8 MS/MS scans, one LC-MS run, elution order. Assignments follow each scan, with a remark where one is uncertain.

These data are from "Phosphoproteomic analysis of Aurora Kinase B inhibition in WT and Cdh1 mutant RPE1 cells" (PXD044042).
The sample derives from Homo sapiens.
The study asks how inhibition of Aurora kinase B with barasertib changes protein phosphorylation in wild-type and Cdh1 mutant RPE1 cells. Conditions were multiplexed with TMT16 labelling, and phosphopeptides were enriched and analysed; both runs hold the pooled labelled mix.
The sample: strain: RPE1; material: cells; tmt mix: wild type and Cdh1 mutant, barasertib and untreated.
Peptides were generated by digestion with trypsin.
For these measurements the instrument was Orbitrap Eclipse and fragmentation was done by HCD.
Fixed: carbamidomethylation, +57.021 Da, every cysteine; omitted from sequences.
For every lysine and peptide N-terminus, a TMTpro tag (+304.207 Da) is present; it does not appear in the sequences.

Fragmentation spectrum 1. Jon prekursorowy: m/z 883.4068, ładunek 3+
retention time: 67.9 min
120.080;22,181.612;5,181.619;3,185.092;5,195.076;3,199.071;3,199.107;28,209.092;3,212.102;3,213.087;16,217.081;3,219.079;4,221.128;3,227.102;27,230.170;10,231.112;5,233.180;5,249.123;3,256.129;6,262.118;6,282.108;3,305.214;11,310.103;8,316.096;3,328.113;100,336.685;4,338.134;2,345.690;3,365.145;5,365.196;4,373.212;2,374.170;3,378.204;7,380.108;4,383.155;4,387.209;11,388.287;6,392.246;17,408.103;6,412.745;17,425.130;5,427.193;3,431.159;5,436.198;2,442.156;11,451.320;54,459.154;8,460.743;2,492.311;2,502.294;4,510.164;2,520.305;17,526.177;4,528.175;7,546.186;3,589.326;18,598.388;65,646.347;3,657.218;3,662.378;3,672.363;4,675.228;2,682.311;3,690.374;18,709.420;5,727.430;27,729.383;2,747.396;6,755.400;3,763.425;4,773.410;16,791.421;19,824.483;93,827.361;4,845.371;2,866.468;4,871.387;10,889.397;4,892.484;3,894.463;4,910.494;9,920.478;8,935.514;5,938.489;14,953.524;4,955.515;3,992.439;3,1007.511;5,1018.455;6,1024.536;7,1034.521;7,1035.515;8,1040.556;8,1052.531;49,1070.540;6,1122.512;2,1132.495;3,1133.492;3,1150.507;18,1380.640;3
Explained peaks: y1 +K at 451.320, y2 +F at 598.388, y3 +E at 727.430, y4 +P at 824.483, y4²⁺ at 412.745, y5 +E at 953.524, y6 +S at 1040.556, b1 +S at 392.246, b2 +Q at 520.305, b5 +S[+79.9663]TT at 889.397, b7 +FN at 1150.507, y3-H2O at 709.420, y5-H2O at 935.514, b2-H2O at 502.294, b3-H3PO4 at 589.326, b4-H3PO4 at 690.374, b5-H3PO4 at 791.421, b5-H2O at 871.387, b6-H3PO4 at 938.489, b6-H2O at 1018.455, b7-H3PO4 at 1052.531, b7-H2O at 1132.495, b7-NH3 at 1133.492, a2 at 492.311, a7 at 1122.512, int. PD-CO at 185.092, int. SE-H2O at 199.071, int. EP-CO at 199.107, int. EP-H2O at 209.092, int. NP at 212.102, int. PD at 213.087, int. SE at 217.081, int. MS at 219.079, int. TF-CO at 221.128, int. EP at 227.102, int. TF-H2O at 231.112, int. TF at 249.123, int. FN at 262.118, int. PDD at 328.113, int. PEF at 374.170, int. NPDD at 442.156, int. PDDM at 459.154, int. PDDMS at 546.186, int. PDDMSE at 675.228, Imm-F at 120.080, whole tag at 305.214
Plausible peptides: {"SQS[+79.9663]TTFNPDDMSEPEFK": "90%", "SQST[+79.9663]TFNPDDMSEPEFK": "10%"}

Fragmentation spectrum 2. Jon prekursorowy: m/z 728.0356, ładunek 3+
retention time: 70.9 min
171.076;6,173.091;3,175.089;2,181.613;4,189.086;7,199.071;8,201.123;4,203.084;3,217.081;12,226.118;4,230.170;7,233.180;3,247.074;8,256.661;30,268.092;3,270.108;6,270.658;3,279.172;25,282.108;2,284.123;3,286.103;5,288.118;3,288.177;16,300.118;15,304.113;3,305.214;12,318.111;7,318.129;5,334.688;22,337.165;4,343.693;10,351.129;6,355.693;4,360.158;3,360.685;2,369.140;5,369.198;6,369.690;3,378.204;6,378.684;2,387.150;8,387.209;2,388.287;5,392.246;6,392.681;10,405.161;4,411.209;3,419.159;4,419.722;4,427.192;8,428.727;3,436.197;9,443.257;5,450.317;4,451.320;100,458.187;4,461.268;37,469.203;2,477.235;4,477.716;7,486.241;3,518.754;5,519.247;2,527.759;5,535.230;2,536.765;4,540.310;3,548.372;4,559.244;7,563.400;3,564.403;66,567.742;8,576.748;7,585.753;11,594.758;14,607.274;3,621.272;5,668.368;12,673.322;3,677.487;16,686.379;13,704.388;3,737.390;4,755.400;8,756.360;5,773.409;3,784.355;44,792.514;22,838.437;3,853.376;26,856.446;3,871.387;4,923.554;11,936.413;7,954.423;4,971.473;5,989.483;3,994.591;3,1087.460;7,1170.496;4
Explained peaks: y1 +K at 451.320, y2 +L at 564.403, y3 +L at 677.487, y4 +D at 792.514, y5 +M at 923.554, y6 +A at 994.591, b1 +S at 392.246, b2 +S[+79.9663] at 559.244, b4 +PQ at 784.355, b5 +S at 871.387, b7 +TD at 1087.460, b2-H3PO4 at 461.268, b4-H3PO4 at 686.379, b5-H3PO4 at 773.409, b5-H2O at 853.376, b6-H2O at 954.423, b7-H3PO4 at 989.483, b8-H2O at 1170.496, a4 at 756.360, int. ST-H2O at 171.076, int. TA at 173.091, int. AM-CO at 175.089, int. ST at 189.086, int. TD-H2O at 199.071, int. AM at 203.084, int. TD at 217.081, int. PQ at 226.118, int. MD at 247.074, int. DTA-H2O at 270.108, int. STD-H2O at 286.103, int. DTA at 288.118, int. TDT-H2O at 300.118, int. STD at 304.113, int. AMD at 318.111, int. TDT at 318.129, int. MDL at 360.158, int. STDT at 405.161, int. DTAM at 419.159, whole tag at 305.214
Plausible peptides: {"SS[+79.9663]PQSTDTAMDLLK": "98%"}

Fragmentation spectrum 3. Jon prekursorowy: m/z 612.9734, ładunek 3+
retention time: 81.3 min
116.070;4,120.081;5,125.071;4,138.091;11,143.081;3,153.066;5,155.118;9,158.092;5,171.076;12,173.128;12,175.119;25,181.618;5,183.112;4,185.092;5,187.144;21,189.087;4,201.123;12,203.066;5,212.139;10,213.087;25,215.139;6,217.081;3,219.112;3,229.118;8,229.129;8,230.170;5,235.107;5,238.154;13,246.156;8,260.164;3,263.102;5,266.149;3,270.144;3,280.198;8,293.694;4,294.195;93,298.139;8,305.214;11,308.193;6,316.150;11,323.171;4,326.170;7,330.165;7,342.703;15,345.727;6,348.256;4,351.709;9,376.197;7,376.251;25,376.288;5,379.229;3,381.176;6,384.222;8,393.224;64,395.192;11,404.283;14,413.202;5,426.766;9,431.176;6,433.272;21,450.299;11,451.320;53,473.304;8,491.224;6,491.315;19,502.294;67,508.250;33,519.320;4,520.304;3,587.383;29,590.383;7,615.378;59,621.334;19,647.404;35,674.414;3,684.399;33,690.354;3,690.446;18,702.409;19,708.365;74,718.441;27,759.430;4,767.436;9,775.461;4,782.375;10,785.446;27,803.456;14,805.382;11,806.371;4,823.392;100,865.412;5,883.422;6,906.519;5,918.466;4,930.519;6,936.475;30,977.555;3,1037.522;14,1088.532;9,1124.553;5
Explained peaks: y1 +R at 175.119, y2 +A at 246.156, y3 +F at 393.224, y4 +D at 508.250, y5 +L at 621.334, y6 +S at 708.365, y7 +D at 823.392, y8 +L at 936.475, y9 +T at 1037.522, y10 +S at 1124.553, b1 +A at 376.251, b2 +G at 433.272, y1-NH3 at 158.092, y2-NH3 at 229.129, y3-NH3 at 376.197, y4-NH3 at 491.224, y6-H2O at 690.354, y7-H2O at 805.382, y7-NH3 at 806.371, y8-H2O at 918.466, b3-H3PO4 at 502.294, b4-H3PO4 at 615.378, b5-H3PO4 at 702.409, b5-H2O at 782.375, b6-H3PO4 at 803.456, b6-H2O at 883.422, a1 at 348.256, int. ST-H2O at 171.076, int. IS-CO at 173.128, int. IS-H2O at 183.112, int. TL-CO at 187.144, int. ST at 189.087, int. IS at 201.123, int. DS at 203.066, int. TL at 215.139, int. FA at 219.112, int. LD at 229.118, int. DF-CO at 235.107, int. DF at 263.102, int. LDS-H2O at 298.139, int. LDS at 316.150, int. TLD at 330.165, int. DSLD at 431.176, Imm-F at 120.081, whole tag at 305.214
Plausible peptides: {"AGS[+79.9663]ISTLDSLDFAR": "99%"}

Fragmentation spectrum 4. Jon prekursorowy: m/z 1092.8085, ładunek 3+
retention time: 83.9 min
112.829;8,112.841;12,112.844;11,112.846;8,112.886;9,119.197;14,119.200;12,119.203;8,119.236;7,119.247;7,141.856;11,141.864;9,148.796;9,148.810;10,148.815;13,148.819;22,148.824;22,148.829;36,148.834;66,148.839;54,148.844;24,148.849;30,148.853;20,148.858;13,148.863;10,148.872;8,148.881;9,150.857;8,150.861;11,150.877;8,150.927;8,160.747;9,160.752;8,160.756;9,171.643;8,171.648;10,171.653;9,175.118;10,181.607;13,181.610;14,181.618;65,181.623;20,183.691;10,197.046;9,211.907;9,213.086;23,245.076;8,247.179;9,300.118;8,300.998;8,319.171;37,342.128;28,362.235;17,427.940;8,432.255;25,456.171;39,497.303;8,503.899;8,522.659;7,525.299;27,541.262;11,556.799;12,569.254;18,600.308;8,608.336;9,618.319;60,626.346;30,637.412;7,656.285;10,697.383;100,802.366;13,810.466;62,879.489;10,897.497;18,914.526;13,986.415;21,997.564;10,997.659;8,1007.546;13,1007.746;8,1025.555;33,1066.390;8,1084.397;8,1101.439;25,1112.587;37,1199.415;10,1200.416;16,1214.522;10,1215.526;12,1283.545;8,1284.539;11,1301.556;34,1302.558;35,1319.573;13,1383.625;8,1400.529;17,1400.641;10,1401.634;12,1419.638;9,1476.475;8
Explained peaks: y1 +R at 175.118, y3 +GS at 319.171, y4 +L at 432.255, y6 +GE at 618.319, b1 +G at 362.235, b2 +Y at 525.299, b3 +T at 626.346, b4 +A at 697.383, b5 +L at 810.466, b6 +S at 897.497, b7 +Q at 1025.555, b8 +S at 1112.587, y6-H2O at 600.308, y8-H3PO4 at 802.366, y10-H3PO4 at 1084.397, y11-H3PO4 at 1199.415, b3-H2O at 608.336, b6-H2O at 879.489, b7-H2O at 1007.546, a2 at 497.303, a7 at 997.564, int. SPD at 300.118, int. PDE at 342.128, int. PDEN at 456.171, int. PDENL at 569.254
Plausible peptides: {"GYTALSQSPDENLVSLDS[+79.9663]DS[+79.9663]DGELGSR": "95%"}

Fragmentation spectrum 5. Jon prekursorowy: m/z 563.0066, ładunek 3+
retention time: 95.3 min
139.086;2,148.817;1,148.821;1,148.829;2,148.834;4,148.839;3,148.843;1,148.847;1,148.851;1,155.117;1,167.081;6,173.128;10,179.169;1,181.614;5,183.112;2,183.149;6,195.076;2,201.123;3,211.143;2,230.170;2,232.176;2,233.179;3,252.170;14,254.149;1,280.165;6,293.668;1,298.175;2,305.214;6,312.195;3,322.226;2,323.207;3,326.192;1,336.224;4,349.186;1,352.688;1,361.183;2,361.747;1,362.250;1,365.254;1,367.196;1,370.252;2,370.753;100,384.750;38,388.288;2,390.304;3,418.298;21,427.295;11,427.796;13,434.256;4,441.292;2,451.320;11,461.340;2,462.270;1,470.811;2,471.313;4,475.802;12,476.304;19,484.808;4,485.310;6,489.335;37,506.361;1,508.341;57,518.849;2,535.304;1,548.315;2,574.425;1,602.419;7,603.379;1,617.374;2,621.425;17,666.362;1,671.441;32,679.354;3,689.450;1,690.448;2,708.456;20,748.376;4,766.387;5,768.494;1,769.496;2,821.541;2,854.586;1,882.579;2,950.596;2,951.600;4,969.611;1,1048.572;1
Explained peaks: y1 +K at 451.320, y2 +G at 508.341, y3 +L at 621.425, y4 +S at 708.456, y5 +L at 821.541, b1 +L at 418.298, b2 +A at 489.335, b3 +L at 602.419, y4-H2O at 690.448, b4-H3PO4 at 671.441, b5-H3PO4 at 768.494, b7-H2O at 1048.572, a1 at 390.304, a2 at 461.340, a3 at 574.425, int. PLS-H2O at 280.165, int. PLS at 298.175, whole tag at 305.214
Plausible peptides: {"LALS[+79.9663]PLSLGK": "99%"}

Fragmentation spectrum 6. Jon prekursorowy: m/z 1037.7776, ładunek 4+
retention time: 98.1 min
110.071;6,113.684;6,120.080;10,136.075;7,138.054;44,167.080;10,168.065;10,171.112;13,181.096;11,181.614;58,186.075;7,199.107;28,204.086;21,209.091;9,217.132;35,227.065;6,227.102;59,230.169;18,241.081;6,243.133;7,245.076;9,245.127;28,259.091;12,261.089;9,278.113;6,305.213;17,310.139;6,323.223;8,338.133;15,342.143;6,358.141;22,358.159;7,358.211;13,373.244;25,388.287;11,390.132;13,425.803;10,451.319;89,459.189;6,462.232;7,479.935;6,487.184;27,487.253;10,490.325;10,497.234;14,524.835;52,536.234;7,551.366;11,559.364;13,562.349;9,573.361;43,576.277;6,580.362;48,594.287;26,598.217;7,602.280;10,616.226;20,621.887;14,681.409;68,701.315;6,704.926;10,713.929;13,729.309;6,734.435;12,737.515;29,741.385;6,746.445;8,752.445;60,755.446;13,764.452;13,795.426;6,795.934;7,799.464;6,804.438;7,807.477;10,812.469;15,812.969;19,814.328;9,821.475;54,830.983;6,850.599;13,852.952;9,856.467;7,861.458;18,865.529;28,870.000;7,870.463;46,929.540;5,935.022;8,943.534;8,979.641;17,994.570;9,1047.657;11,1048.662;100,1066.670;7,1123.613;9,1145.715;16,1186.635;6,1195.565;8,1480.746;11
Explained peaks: y1 +K at 451.319, y2 +E at 580.362, y3 +T at 681.409, y4 +A at 752.445, y5 +L at 865.529, y6 +E at 994.570, y7 +E at 1123.613, y10 +PEM at 1480.746, b1 +K at 737.515, b2 +L at 850.599, b2²⁺ at 425.803, b3 +E at 979.641, b3²⁺ at 490.325, b10²⁺ at 870.463, y2-H2O at 562.349, y4-H2O at 734.435, b4-H3PO4 at 1048.662, b4-H3PO4²⁺ at 524.835, b5-H3PO4 at 1145.715, b5-H3PO4²⁺ at 573.361, b6-H3PO4²⁺ at 621.887, b8-H3PO4²⁺ at 713.929, b9-H3PO4²⁺ at 764.452, b9-H2O²⁺ at 804.438, b10-H3PO4²⁺ at 821.475, b10-H2O²⁺ at 861.458, b11-H3PO4²⁺ at 870.000, b12-H3PO4²⁺ at 943.534, b16-H3PO4²⁺ at 1186.635, int. PT-CO at 171.112, int. PT-H2O at 181.096, int. PT at 199.107, int. EP-H2O at 209.091, int. PF-CO at 217.132, int. ED-H2O at 227.065, int. EP at 227.102, int. EE-H2O at 241.081, int. LE at 243.133, int. ED at 245.076, int. PF at 245.127, int. EE at 259.091, int. EM at 261.089, int. PEM at 358.141, int. LED at 358.159, int. PFL at 358.211, int. EME at 390.132, int. TPEM at 459.189, int. PEME at 487.184, int. PFLE at 487.253, int. PPSTN at 497.234, int. PPPSTN at 594.287, int. PFLED at 602.280, int. PEMEE at 616.226, int. PEMEEL at 729.309, Imm-F at 120.080, whole tag at 305.213
Plausible peptides: {"KLES[+79.9663]PPPSTNPFLEDEPTPEMEELATEK": "99%"}

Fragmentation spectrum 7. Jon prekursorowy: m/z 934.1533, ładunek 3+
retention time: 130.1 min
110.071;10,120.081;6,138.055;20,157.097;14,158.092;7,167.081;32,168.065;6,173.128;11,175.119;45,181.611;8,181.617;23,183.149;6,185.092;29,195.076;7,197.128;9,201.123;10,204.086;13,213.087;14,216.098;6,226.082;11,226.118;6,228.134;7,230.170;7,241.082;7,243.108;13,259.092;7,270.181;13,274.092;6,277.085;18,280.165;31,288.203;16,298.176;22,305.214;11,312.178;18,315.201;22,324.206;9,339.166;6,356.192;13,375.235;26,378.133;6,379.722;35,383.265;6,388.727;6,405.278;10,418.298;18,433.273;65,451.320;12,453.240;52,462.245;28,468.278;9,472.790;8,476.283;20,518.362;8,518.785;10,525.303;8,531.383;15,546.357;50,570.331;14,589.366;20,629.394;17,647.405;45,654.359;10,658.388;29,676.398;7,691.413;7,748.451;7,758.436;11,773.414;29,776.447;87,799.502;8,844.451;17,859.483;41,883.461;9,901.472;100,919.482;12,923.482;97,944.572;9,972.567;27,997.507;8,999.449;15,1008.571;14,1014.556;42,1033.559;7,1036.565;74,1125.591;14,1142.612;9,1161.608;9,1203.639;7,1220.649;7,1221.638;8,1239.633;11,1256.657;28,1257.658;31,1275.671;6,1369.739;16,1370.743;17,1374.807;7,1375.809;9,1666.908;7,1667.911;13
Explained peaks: y1 +R at 175.119, y2 +L at 288.203, y3 +S at 375.235, y4 +T at 476.283, y5 +L at 589.366, y9 at 999.449, b1 +Q at 433.273, b2 +L at 546.357, b3 +T at 647.405, b4 +E at 776.447, b5 +M[+15.9949] at 923.482, b6 +L at 1036.565, b8 +PS at 1220.649, y1-NH3 at 158.092, y6-H3PO4 at 658.388, y7-H3PO4 at 773.414, y8-H3PO4 at 844.451, y9-H3PO4 at 901.472, y10-H3PO4 at 1014.556, y11-H3PO4 at 1142.612, y12-H3PO4 at 1256.657, y13-H3PO4 at 1369.739, y16-H3PO4 at 1666.908, b3-H2O at 629.394, b4-H2O at 758.436, b5-CH4SO at 859.483, b6-CH4SO at 972.567, a1 at 405.278, a2 at 518.362, a4 at 748.451, a6 at 1008.571, int. PS-CO at 157.097, int. PS-H2O at 167.081, int. SI-CO at 173.128, int. PS at 185.092, int. SI at 201.123, int. LN at 228.134, int. NQ at 243.108, int. EM[+15.9949] at 277.085, int. LPS-H2O at 280.165, int. LPS at 298.176, int. LNQ at 356.192, int. TEM[+15.9949] at 378.133, int. PSILN at 525.303, whole tag at 305.214, y12-H3PO4 isotope at 1257.658, y13-H3PO4 isotope at 1370.743, y16-H3PO4 isotope at 1667.911
Plausible peptides: {"QLTEM[+15.9949]LPSILNQLGADS[+79.9663]LTSLR": "99%"}

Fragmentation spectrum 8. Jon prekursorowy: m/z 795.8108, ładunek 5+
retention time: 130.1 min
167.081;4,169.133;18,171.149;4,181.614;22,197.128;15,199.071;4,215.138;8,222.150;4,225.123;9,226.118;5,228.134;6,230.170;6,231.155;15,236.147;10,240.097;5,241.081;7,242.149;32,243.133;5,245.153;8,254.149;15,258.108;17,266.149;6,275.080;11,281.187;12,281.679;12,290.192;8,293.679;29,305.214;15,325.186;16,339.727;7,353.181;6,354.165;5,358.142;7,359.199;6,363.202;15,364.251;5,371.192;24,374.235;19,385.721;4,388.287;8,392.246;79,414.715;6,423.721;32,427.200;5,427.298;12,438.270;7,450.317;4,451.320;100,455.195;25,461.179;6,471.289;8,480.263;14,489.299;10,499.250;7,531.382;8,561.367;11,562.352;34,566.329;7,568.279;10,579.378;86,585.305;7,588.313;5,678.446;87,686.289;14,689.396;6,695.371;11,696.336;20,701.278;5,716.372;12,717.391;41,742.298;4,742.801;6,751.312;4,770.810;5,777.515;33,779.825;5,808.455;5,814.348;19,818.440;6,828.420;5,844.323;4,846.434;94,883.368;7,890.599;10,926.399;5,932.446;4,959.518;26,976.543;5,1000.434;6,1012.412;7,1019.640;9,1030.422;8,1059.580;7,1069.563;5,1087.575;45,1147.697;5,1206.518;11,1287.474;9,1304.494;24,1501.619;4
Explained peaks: y1 +K at 451.320, y2 +Q at 579.378, y2²⁺ at 290.192, y3 +V at 678.446, y3²⁺ at 339.727, y4 +V at 777.515, y5 +L at 890.599, y6 +E at 1019.640, y7 +Q at 1147.697, b1 +S at 392.246, b2 +P at 489.299, b4 +PM at 717.391, b5 +E at 846.434, b6 +L at 959.518, b7 +Q at 1087.575, y2-H2O at 561.367, y2-NH3 at 562.352, y2-NH3²⁺ at 281.679, b2-H2O at 471.289, b5-H2O at 828.420, b7-H2O at 1069.563, a1 at 364.251, a4 at 689.396, a5 at 818.440, a7 at 1059.580, int. PV-CO at 169.133, int. PV at 197.128, int. EL-CO at 215.138, int. EL-H2O at 225.123, int. QP at 226.118, int. VQ at 228.134, int. QE-H2O at 240.097, int. LQ at 242.149, int. EL at 243.133, int. PVG at 254.149, int. QE at 258.108, int. CN at 275.080, int. PVGA at 325.186, int. ELQ-H2O at 353.181, int. PME at 358.142, int. ELQ at 371.192, int. PVGAL at 438.270, int. PPME at 455.195, int. PPVS[+79.9663] at 461.179, int. PVGALQ at 566.329, int. PPMEL at 568.279, int. PPVS[+79.9663]PQ at 686.289, int. PPMELQ at 696.336, whole tag at 305.214
Plausible peptides: {"SPPMELQPPVS[+79.9663]PQQSECNPVGALQELVVQK": "75%", "SPPMELQPPVSPQQS[+79.9663]ECNPVGALQELVVQK": "10%"}